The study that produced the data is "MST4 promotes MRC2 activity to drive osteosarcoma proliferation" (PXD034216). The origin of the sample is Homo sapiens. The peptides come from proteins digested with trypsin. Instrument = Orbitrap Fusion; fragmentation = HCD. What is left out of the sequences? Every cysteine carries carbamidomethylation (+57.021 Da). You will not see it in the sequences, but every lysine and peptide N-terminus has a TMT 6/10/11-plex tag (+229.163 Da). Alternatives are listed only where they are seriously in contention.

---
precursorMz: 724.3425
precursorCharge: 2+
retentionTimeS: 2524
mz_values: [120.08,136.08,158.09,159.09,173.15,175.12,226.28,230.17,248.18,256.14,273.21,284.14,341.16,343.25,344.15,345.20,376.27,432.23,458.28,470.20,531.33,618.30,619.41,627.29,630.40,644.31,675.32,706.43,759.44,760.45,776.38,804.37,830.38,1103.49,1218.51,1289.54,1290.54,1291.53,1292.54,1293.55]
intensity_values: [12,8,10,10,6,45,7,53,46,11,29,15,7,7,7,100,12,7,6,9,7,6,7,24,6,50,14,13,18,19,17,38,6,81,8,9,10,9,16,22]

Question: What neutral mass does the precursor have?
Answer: It is 1446.670 Da, since (m/z − 1.00728) × 2 gives that value.

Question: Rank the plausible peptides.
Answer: N[Deamidated]SWGEPWGER (confidence 99%)

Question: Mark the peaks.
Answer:
175.12: y1 +R
644.31: y5
830.38: y7 +GE
1103.49: y9 +SW
345.20: b1 +N[Deamidated]
432.23: b2 +S
618.30: b3 +W
675.32: b4 +G
804.37: b5 +E
158.09: y1-NH3
627.29: y5-NH3
776.38: a5
256.14: int PW-CO
284.14: int PW
341.16: int PWG
470.20: int WGEP
159.09: immonium W
230.17: intact tag

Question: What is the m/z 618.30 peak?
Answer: m/z 618.30 is assigned as b3, that is, the first 3 residues (NSW), charge 1+.

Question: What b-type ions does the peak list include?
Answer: b1, b2, b3, b4 and b5.

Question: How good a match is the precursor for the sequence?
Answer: Calc. m/z 724.3438, error -1.8 ppm.